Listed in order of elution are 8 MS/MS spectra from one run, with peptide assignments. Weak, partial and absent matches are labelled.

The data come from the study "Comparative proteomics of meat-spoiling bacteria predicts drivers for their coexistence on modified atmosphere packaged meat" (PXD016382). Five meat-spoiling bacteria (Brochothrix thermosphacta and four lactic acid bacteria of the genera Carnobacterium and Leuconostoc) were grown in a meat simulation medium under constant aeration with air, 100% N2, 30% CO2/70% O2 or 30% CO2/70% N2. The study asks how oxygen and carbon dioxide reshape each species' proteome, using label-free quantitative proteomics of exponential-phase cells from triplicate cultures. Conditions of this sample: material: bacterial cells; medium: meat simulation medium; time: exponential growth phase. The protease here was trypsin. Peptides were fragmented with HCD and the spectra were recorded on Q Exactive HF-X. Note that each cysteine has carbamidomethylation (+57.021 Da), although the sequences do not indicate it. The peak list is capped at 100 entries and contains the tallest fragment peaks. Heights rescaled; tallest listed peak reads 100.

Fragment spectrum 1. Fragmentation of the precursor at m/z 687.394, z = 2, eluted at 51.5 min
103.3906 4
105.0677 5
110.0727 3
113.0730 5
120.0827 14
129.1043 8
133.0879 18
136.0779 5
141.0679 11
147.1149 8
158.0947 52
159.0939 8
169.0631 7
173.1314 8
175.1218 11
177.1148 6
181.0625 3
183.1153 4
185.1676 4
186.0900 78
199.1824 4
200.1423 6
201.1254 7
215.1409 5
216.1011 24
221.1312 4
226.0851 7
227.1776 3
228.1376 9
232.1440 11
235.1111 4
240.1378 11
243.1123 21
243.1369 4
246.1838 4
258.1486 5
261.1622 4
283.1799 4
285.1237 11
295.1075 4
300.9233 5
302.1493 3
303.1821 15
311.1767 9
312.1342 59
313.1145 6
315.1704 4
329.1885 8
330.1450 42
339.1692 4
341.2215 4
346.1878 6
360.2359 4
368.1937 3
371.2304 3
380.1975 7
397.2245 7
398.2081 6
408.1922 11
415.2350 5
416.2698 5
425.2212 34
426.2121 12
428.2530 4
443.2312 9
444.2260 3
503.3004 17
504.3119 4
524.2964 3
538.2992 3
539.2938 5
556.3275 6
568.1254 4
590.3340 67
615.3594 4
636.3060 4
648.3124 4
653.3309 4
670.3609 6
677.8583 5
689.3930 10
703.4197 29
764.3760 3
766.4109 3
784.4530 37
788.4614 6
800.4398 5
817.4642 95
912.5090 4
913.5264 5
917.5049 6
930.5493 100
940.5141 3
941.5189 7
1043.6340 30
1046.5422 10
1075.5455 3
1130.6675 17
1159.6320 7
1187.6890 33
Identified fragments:
| m/z | ion |
|---|---|
| 175.1218 | y1 |
| 232.1440 | y2 |
| 303.1821 | y3 |
| 416.2698 | y4 |
| 503.3004 | y5 |
| 590.3340 | y6 |
| 703.4197 | y7 |
| 817.4642 | y8 |
| 930.5493 | y9 |
| 1043.6340 | y10 |
| 1130.6675 | y11 |
| 1187.6890 | y12 |
| 186.0900 | b2 |
| 243.1123 | b3 |
| 330.1450 | b4 |
| 443.2312 | b5 |
| 670.3609 | b7 |
| 800.4398 | y8-NH3 |
| 913.5264 | y9-NH3 |
| 169.0631 | b2-NH3 |
| 226.0851 | b3-NH3 |
| 312.1342 | b4-H2O |
| 425.2212 | b5-H2O |
| 539.2938 | b6-NH3 |
| 653.3309 | b7-NH3 |
| 158.0947 | a2 |
| 302.1493 | a4 |
| 415.2350 | a5 |
| 173.1314 | SI-CO internal |
| 183.1153 | SI-H2O internal |
| 199.1824 | II-CO internal |
| 200.1423 | IN-CO internal |
| 201.1254 | SI internal |
| 216.1011 | AGS internal |
| 227.1776 | II internal |
| 228.1376 | IN internal |
| 240.1378 | GSI-H2O internal |
| 258.1486 | GSI internal |
| 315.1704 | NIS internal |
| 329.1885 | AGSI internal |
| 341.2215 | IIN internal |
| 428.2530 | SIIN internal |
Peptide: NAGSIINISSIAGR as its M+1 isotope
How sure: 99%
Not ruled out: -
Formula: C57H101N19O20; Precursor neutral mass: 1372.773 Da (M+1 peak); Residues whose order the peaks leave open: N1-A2

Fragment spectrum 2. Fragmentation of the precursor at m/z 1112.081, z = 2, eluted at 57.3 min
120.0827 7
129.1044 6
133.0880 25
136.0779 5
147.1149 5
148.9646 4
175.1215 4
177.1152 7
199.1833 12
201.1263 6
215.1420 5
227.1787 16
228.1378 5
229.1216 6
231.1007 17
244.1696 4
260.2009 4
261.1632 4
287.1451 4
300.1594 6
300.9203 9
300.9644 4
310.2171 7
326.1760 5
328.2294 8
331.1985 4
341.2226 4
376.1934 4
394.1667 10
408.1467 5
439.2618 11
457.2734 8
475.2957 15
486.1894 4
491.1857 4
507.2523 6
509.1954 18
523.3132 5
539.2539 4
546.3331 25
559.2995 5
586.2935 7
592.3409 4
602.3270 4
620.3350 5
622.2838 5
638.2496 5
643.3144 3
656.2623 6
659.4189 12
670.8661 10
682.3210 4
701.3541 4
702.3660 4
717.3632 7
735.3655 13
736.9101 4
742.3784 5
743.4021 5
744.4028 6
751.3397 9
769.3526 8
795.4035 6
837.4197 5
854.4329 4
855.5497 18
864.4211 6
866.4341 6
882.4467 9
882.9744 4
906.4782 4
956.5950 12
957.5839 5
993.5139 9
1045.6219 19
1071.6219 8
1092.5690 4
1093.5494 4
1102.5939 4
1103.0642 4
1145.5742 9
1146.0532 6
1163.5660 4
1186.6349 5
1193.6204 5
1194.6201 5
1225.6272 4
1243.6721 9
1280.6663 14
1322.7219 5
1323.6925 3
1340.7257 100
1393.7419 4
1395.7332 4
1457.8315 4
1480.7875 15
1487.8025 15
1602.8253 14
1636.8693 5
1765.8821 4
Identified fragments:
| m/z | ion |
|---|---|
| 147.1149 | y1 |
| 244.1696 | y2 |
| 331.1985 | y3 |
| 559.2995 | y5 |
| 743.4021 | y7 |
| 906.4782 | y8 |
| 993.5139 | y9 |
| 1092.5690 | y10 |
| 1193.6204 | y11 |
| 1280.6663 | y12 |
| 1393.7419 | y13 |
| 1480.7875 | y14 |
| 1636.8693 | y16 |
| 229.1216 | b2 |
| 300.1594 | b3 |
| 586.2935 | b6 |
| 643.3144 | b7 |
| 742.3784 | b8 |
| 129.1044 | y1-H2O |
| 201.1263 | a2 |
| 1102.5939 | precursor-H2O 2+ |
| 1103.0642 | precursor-NH3 2+ |
| 136.0779 | imm(Y) |
| 744.4028 | y7 iso1 |
| 1194.6201 | y11 iso1 |
Peptide: DIASQAGVSISTVSYALNNSPK as its M+1 isotope
How sure: 99%
Not ruled out: -
Formula: C95H156N26O35; Precursor neutral mass: 2222.147 Da (M+1 peak); Residues whose order the peaks leave open: D1-I2, S4-A6, A16-L17

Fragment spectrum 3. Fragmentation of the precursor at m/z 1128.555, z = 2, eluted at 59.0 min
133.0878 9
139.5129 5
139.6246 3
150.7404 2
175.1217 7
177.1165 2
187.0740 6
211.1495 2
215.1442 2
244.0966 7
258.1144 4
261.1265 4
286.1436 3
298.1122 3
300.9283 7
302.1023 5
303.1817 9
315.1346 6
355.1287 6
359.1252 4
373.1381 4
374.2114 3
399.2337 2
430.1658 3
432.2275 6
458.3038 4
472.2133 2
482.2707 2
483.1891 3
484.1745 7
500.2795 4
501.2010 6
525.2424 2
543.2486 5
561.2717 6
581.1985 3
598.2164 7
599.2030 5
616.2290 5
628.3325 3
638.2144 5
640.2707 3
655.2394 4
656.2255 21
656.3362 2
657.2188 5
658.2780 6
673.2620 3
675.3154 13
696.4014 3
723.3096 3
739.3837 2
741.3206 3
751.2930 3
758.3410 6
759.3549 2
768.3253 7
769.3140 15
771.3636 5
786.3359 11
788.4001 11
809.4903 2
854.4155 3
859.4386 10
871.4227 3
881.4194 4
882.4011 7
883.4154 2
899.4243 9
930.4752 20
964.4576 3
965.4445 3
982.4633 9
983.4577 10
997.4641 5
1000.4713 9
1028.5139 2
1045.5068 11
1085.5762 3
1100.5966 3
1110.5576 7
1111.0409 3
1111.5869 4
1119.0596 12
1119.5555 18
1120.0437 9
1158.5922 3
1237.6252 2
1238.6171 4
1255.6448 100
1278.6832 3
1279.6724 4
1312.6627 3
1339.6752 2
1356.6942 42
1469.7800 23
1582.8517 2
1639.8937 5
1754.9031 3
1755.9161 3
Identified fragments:
| m/z | ion |
|---|---|
| 175.1217 | y1 |
| 303.1817 | y2 |
| 432.2275 | y3 |
| 561.2717 | y4 |
| 675.3154 | y5 |
| 788.4001 | y6 |
| 859.4386 | y7 |
| 930.4752 | y8 |
| 1045.5068 | y9 |
| 1158.5922 | y10 |
| 1255.6448 | y11 |
| 628.3325 | y11 2+ |
| 1356.6942 | y12 |
| 1469.7800 | y13 |
| 1582.8517 | y14 |
| 1639.8937 | y15 |
| 1754.9031 | y16 |
| 244.0966 | b2 |
| 315.1346 | b3 |
| 501.2010 | b5 |
| 616.2290 | b6 |
| 786.3359 | b8 |
| 899.4243 | b9 |
| 1000.4713 | b10 |
| 1237.6252 | y11-H2O |
| 1238.6171 | y11-NH3 |
| 1339.6752 | y12-NH3 |
| 355.1287 | b4-NH3 |
| 483.1891 | b5-H2O |
| 484.1745 | b5-NH3 |
| 598.2164 | b6-H2O |
| 599.2030 | b6-NH3 |
| 655.2394 | b7-H2O |
| 656.2255 | b7-NH3 |
| 768.3253 | b8-H2O |
| 769.3140 | b8-NH3 |
| 881.4194 | b9-H2O |
| 882.4011 | b9-NH3 |
| 982.4633 | b10-H2O |
| 758.3410 | a8 |
| 871.4227 | a9 |
| 1119.0596 | precursor-H2O 2+ |
| 1119.5555 | precursor-NH3 2+ |
| 187.0740 | DA internal |
| 215.1442 | LT internal |
| 258.1144 | EQ internal |
| 286.1436 | DGL internal |
| 302.1023 | GED internal |
| 359.1252 | GEDG internal |
| 373.1381 | NEE internal |
| 1755.9161 | y16 iso1 |
Peptide: QDAGEDGLLTPLDAALNEEQR as its M+1 isotope
How sure: 99%
Not ruled out: -
Formula: C93H151N27O38; Precursor neutral mass: 2255.095 Da (M+1 peak); Residues whose order the peaks leave open: Q1-D2, G4-E5

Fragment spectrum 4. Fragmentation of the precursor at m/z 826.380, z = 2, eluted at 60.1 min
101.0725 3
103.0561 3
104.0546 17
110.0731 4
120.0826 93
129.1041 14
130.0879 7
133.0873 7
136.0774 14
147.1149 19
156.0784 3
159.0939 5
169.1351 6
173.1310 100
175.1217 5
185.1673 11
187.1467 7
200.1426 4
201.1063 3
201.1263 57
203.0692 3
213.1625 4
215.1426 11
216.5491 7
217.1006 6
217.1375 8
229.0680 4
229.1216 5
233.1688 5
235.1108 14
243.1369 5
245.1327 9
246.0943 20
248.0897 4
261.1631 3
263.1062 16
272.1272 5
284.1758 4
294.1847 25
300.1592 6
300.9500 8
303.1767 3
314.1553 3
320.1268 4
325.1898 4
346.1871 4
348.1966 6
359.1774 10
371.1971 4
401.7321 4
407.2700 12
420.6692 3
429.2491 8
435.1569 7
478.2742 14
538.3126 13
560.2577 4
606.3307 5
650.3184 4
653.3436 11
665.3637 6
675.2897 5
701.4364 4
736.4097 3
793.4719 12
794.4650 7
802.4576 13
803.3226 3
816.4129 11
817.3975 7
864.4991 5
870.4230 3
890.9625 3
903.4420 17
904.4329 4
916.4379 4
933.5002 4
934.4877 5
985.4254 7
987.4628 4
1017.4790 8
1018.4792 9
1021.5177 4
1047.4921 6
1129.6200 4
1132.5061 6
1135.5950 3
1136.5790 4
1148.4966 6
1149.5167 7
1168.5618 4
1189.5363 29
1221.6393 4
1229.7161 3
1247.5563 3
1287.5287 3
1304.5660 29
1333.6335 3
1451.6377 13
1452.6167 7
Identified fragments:
| m/z | ion |
|---|---|
| 147.1149 | y1 |
| 294.1847 | y2 |
| 407.2700 | y3 |
| 538.3126 | y4 |
| 653.3436 | y5 |
| 816.4129 | y6 |
| 903.4420 | y7 |
| 1017.4790 | y8 |
| 1132.5061 | y9 |
| 1189.5363 | y10 |
| 1304.5660 | y11 |
| 1451.6377 | y12 |
| 201.1263 | b2 |
| 348.1966 | b3 |
| 129.1041 | y1-H2O |
| 130.0879 | y1-NH3 |
| 1287.5287 | y11-NH3 |
| 173.1310 | a2 |
| 233.1688 | LF-CO internal |
| 235.1108 | FD-CO internal |
| 261.1631 | LF internal |
| 263.1062 | FD internal |
| 320.1268 | FDG internal |
| 435.1569 | FDGN(deam) internal |
| 104.0546 | imm(M) |
| 120.0826 | imm(F) |
| 136.0774 | imm(Y) |
| 1018.4792 | y8 iso1 |
Peptide: SLFDGN(deam)NSYDMLFK
How sure: 50%
Not ruled out: SLFDGNN(deam)SYDMLFK 50%
The fragments leave the site open.
Precursor neutral mass: 1650.745 Da

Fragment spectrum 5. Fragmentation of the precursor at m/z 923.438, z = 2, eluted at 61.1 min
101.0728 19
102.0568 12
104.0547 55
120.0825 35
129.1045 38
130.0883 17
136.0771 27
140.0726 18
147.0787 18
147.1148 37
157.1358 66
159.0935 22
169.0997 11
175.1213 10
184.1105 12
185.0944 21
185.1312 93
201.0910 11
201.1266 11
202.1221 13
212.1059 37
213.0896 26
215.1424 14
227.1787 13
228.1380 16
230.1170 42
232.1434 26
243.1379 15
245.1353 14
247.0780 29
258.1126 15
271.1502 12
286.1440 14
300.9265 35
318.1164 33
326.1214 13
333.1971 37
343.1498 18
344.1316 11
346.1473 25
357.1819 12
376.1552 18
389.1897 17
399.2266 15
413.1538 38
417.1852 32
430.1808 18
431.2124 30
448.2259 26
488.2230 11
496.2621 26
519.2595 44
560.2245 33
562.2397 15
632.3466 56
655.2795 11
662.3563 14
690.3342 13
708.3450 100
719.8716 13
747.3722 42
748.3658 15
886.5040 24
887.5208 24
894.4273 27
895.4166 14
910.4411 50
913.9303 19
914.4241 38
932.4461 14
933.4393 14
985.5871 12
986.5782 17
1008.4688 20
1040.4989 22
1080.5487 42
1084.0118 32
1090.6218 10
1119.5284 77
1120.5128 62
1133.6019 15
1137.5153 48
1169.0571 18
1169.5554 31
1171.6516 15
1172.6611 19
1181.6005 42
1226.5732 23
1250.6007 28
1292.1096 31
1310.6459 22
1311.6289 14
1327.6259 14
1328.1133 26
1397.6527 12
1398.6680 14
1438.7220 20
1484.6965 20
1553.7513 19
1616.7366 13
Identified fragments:
| m/z | ion |
|---|---|
| 147.1148 | y1 |
| 333.1971 | y2 |
| 496.2621 | y3 |
| 894.4273 | y6 |
| 1008.4688 | y7 |
| 1250.6007 | y9 |
| 1484.6965 | y11 |
| 230.1170 | b2 |
| 708.3450 | b6 |
| 1137.5153 | b9 |
| 129.1045 | y1-H2O |
| 130.0883 | y1-NH3 |
| 212.1059 | b2-H2O |
| 213.0896 | b2-NH3 |
| 343.1498 | b3-H2O |
| 344.1316 | b3-NH3 |
| 430.1808 | b4-H2O |
| 690.3342 | b6-H2O |
| 101.0728 | a1 |
| 202.1221 | a2 |
| 913.9303 | precursor-H2O 2+ |
| 914.4241 | precursor-NH3 2+ |
| 357.1819 | IEN internal |
| 376.1552 | PDY internal |
| 562.2397 | WPDY internal |
| 102.0568 | imm(E) |
| 104.0547 | imm(M) |
| 120.0825 | imm(F) |
| 136.0771 | imm(Y) |
| 159.0935 | imm(W) |
Peptide: QTMSFIENWPDYWK as its M+1 isotope
How sure: 99%
Not ruled out: -
Formula: C87H117N19O24S; Precursor neutral mass: 1844.861 Da (M+1 peak); Residues whose order the peaks leave open: Q1-T2, S4-F5, P10-D11

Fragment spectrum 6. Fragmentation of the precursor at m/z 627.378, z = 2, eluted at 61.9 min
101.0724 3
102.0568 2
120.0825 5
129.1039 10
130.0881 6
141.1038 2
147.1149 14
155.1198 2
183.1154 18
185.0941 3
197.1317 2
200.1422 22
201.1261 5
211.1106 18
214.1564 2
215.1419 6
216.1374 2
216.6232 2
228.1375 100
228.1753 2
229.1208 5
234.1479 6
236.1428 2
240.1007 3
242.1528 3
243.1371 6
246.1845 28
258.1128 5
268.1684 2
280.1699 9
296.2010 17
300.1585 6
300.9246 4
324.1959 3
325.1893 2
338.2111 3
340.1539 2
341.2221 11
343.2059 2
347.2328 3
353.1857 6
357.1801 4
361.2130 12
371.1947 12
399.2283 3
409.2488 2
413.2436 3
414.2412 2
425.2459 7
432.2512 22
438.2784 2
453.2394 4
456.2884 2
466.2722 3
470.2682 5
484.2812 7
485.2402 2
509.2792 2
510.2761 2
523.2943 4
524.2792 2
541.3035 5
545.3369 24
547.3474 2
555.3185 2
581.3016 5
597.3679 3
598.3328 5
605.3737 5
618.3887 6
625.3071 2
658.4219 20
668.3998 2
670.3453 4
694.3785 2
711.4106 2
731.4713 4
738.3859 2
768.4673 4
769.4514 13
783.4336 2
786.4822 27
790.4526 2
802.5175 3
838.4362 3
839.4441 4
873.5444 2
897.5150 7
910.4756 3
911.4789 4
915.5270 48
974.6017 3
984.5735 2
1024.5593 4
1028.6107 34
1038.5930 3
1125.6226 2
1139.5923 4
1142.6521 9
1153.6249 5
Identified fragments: nothing assigned
Peptide: unassigned
Precursor neutral mass: 1252.741 Da

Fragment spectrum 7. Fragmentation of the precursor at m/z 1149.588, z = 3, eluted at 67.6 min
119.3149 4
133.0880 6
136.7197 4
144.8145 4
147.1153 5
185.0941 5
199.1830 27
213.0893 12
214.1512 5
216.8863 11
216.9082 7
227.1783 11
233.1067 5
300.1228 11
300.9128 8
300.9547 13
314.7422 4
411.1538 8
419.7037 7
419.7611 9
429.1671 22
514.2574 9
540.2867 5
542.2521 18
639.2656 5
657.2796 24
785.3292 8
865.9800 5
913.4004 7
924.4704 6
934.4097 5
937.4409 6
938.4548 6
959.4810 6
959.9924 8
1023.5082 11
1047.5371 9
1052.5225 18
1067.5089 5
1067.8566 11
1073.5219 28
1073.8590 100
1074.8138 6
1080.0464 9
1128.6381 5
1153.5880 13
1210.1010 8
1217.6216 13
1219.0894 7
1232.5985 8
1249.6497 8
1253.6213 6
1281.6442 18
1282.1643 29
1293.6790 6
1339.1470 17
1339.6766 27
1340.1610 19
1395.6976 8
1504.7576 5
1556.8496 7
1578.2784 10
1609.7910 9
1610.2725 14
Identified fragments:
| m/z | ion |
|---|---|
| 147.1153 | y1 |
| 1232.5985 | y10 |
| 959.4810 | y17 2+ |
| 1023.5082 | y18 2+ |
| 1080.0464 | y19 2+ |
| 1153.5880 | y20 2+ |
| 1217.6216 | y21 2+ |
| 1281.6442 | y23 2+ |
| 1339.1470 | y24 2+ |
| 1395.6976 | y25 2+ |
| 1609.7910 | y29 2+ |
| 1073.5219 | y29 3+ |
| 227.1783 | b2 |
| 1249.6497 | y23-CH4SO 2+ |
| 199.1830 | a2 |
| 300.1228 | PDS internal |
| 429.1671 | PDSE internal |
| 542.2521 | PDSEL internal |
| 657.2796 | PDSELD internal |
| 1073.8590 | y29 3+ iso1 |
Peptide: LIPDSELDGAQFIQAADALMLNEPLREEM(ox)AK as its M+2 isotope
How sure: 85%
Not ruled out: -
Formula: C149H242N38O51S2; Precursor neutral mass: 3445.742 Da (M+2 peak); Residues whose order the peaks leave open: P3-E6, G9-A10, A15-L21, N22-A30

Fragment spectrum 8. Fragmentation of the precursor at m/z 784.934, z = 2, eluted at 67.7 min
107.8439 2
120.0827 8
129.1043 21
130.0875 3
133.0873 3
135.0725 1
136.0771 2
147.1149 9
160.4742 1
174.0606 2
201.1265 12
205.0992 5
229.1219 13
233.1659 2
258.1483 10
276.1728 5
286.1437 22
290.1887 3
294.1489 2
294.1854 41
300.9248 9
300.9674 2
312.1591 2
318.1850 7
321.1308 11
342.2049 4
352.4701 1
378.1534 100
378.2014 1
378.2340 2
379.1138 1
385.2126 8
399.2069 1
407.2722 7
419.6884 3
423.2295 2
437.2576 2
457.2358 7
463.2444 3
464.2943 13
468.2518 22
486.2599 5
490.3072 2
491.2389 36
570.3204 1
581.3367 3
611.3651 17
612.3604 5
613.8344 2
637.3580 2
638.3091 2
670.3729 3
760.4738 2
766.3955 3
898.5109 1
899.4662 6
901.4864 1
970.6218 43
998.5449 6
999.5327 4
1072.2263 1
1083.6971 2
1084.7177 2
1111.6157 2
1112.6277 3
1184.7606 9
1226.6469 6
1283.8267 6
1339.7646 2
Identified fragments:
| m/z | ion |
|---|---|
| 147.1149 | y1 |
| 490.3072 | y4 |
| 899.4662 | y7 |
| 998.5449 | y8 |
| 1111.6157 | y9 |
| 1226.6469 | y10 |
| 613.8344 | y10 2+ |
| 1339.7646 | y11 |
| 670.3729 | y11 2+ |
| 229.1219 | b2 |
| 342.2049 | b3 |
| 457.2358 | b4 |
| 570.3204 | b5 |
| 129.1043 | y1-H2O |
| 130.0875 | y1-NH3 |
| 766.3955 | b7-H2O |
| 201.1265 | a2 |
| 120.0827 | imm(F) |
| 1112.6277 | y9 iso1 |
Peptide: DLIDLVDFFSQKK as its M+1 isotope
How sure: 99%
Not ruled out: -
Formula: C73H114N16O22; Precursor neutral mass: 1567.853 Da (M+1 peak); Residues whose order the peaks leave open: D1-L2, D7-F9, S10-K12